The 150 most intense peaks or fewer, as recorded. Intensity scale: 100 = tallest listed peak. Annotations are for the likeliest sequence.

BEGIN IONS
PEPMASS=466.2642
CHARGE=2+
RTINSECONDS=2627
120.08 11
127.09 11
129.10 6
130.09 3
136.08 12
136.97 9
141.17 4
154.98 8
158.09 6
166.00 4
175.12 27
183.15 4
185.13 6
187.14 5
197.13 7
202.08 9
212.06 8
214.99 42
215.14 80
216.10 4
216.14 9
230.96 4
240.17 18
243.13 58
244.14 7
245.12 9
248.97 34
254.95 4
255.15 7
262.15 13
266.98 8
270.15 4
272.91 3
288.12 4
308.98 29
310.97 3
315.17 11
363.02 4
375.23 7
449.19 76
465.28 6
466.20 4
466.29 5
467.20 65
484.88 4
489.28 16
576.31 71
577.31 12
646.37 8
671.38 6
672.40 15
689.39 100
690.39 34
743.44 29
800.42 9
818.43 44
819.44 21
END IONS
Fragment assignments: y1 at 175.12, y2 at 262.15, y3 at 375.23, y4 at 489.28, y5 at 576.31, y6 at 689.39, y7 at 818.43, b2 at 243.13, y1-NH3 at 158.09, y2-NH3 at 245.12, y6-H2O at 671.38, y7-H2O at 800.42, a2 at 215.14, int. SN at 202.08, int. ISN at 315.17, a2 isotope at 216.14, b2 isotope at 244.14, y5 isotope at 577.31, y6 isotope at 690.39, y7 isotope at 819.44
Best match: IEISNLSR
P(correct): 99%
Modifications: none
Formula: C39H70N12O14
Precursor mass error: +0.4 ppm
Explained intensity: 53%
Bonds covered: 7 of 7
Order not fixed by the main ion series: none

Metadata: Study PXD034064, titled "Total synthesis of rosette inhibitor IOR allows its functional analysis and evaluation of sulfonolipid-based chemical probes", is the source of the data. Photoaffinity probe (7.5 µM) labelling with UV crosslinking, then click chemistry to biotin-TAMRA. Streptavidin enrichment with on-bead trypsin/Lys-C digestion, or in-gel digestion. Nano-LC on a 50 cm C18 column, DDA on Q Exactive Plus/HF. enzyme=trypsin.